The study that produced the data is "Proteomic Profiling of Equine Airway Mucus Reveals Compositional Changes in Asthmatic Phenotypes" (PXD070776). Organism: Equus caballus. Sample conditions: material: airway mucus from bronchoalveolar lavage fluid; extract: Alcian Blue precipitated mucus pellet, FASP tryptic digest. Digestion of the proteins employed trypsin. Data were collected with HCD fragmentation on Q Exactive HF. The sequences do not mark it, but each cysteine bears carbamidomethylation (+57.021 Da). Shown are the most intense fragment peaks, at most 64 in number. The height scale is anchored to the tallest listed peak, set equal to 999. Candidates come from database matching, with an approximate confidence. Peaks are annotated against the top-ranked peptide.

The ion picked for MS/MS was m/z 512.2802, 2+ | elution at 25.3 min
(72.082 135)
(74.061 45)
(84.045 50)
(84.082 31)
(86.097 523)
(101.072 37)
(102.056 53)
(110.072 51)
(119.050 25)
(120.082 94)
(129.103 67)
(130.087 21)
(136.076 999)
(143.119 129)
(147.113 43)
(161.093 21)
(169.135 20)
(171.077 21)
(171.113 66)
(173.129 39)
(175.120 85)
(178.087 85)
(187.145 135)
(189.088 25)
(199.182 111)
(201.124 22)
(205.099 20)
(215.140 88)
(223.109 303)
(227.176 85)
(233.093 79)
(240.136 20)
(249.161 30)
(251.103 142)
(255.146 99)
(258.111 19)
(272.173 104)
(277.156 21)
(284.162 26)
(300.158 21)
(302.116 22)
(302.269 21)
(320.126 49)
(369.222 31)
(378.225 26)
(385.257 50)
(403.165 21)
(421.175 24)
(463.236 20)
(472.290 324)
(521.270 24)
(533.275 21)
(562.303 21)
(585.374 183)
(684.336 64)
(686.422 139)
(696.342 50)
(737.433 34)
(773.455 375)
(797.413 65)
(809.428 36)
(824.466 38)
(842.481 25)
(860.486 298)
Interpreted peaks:
136.076 → Y immonium
86.097 → L/I immonium
773.455 → y7
472.290 → y4
223.109 → a2
860.486 → y8
585.374 → y5
251.103 → b2
686.422 → y6
187.145 → internal TL-CO
272.173 → y2
255.146 → y2-NH3
215.140 → internal TL
175.120 → y1
233.093 → b2-H2O
385.257 → y3
320.126 → b3-H2O
74.061 → T immonium
173.129 → internal LS-CO
378.225 → y7-H2O²⁺
842.481 → y8-H2O
189.088 → internal ST
421.175 → b4-H2O
201.124 → internal LS
171.077 → internal ST-H2O
161.093 → internal ST-CO
Assignment: YSSTLSLPR [near certain]
Modifications: none
Elemental formula: C45H74N12O15
Theoretical neutral mass: 1022.5397 Da
Matched intensity: 71%
Backbone bonds with an ion: 8 of 8
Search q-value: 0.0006
Source protein: Macrophage colony-stimulating factor 1 receptor (CSF1R, A0A9L0S2G1)
Residues: 360-368
Species: Equus caballus
Stretches of unproven order: none